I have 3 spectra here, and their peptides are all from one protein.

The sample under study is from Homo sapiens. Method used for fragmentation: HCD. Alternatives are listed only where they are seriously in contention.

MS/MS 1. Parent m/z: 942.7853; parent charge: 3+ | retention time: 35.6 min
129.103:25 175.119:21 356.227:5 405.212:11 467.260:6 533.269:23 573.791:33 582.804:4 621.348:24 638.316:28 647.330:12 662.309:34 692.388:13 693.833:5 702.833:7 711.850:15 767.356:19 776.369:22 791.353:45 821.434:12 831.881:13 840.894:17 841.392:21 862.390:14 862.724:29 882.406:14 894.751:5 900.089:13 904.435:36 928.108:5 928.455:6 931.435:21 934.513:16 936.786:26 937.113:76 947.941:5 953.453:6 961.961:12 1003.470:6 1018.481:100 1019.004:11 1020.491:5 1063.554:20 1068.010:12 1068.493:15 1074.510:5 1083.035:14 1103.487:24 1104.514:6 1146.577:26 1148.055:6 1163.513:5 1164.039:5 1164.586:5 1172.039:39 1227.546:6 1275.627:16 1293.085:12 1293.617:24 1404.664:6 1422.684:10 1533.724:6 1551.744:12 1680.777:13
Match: KLNQHAELETEEEEKNLEEQTER (prob. 99%)
Annotation: y1 at 175.119; y3 at 405.212; y4 at 533.269; y5 at 662.309; y6 at 791.353; y7 at 904.435; y8 at 1018.481; y9 at 1146.577; y9^2 at 573.791; y10 at 1275.627; y10^2 at 638.316; y11 at 1404.664; y11^2 at 702.833; y12 at 1533.724; y12^2 at 767.356; y13^2 at 831.881; y14^2 at 882.406; y16^2 at 1003.470; y18^2 at 1103.487; y19^2 at 1172.039; y21^2 at 1293.085; y21^3 at 862.390; y22^3 at 900.089; b3 at 356.227; b5 at 621.348; b6 at 692.388; b7 at 821.434; b8 at 934.513; b9 at 1063.554; b10 at 1164.586; b10^2 at 582.804; b11^2 at 647.330; b12 at 1422.684; b12^2 at 711.850; b13 at 1551.744; b13^2 at 776.369; b14 at 1680.777; b14^2 at 840.894; b16^2 at 961.961; b18^2 at 1083.035; y11-H2O^2 at 693.833; y19-NH3^2 at 1163.513; y20-NH3^2 at 1227.546; b4-NH3 at 467.260; b16-NH3^2 at 953.453; b18-NH3^2 at 1074.510; precursor-H2O^3 at 936.786; precursor-NH3^3 at 937.113; b14^2 isotope at 841.392; y21^3 isotope at 862.724

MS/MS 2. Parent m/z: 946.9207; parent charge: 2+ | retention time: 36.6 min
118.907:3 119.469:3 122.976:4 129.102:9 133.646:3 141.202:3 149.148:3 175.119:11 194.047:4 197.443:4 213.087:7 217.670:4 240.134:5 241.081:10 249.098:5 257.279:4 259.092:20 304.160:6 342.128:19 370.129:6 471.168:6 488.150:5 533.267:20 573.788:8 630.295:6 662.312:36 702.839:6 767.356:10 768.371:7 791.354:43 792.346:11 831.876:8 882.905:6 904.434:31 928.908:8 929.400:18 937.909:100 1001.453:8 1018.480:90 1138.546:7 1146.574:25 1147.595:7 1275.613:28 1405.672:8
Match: ETEEEEKNLEEQTER (prob. 99%)
Annotation: y1 at 175.119; y2 at 304.160; y4 at 533.267; y5 at 662.312; y6 at 791.354; y7 at 904.434; y8 at 1018.480; y9 at 1146.574; y9^2 at 573.788; y10 at 1275.613; y11^2 at 702.839; y12^2 at 767.356; y13^2 at 831.876; y8-NH3 at 1001.453; b2-H2O at 213.087; b3-H2O at 342.128; b4-H2O at 471.168; precursor-H2O^2 at 937.909; int EE-H2O at 241.081; int EE at 259.092

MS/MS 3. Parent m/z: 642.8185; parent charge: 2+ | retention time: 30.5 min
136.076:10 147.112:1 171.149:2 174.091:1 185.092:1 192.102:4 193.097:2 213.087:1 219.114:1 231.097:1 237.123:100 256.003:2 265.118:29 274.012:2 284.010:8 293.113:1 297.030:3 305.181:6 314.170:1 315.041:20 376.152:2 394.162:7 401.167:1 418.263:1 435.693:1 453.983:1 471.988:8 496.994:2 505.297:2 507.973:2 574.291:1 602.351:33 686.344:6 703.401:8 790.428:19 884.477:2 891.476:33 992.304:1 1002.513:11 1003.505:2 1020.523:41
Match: TYETSTPSLSAK (prob. 99%)
Annotation: y1 at 147.112; y3 at 305.181; y4 at 418.263; y5 at 505.297; y6 at 602.351; y7 at 703.401; y8 at 790.428; y9 at 891.476; y10 at 1020.523; b2 at 265.118; b3 at 394.162; y10-H2O at 1002.513; y10-NH3 at 1003.505; b3-H2O at 376.152; a2 at 237.123; int PS at 185.092; int ET-H2O at 213.087; int ET at 231.097; int YE at 293.113; imm Y at 136.076

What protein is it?
G protein-activated inward rectifier potassium channel 2 (KCNJ6, P48051).

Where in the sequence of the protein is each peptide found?
TYETSTPSLSAK (357-368), KLNQHAELETEEEEKNLEEQTER (388-410), ETEEEEKNLEEQTER (396-410).

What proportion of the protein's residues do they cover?
Residues covered: 35; residues in the protein: 423; coverage: 8%.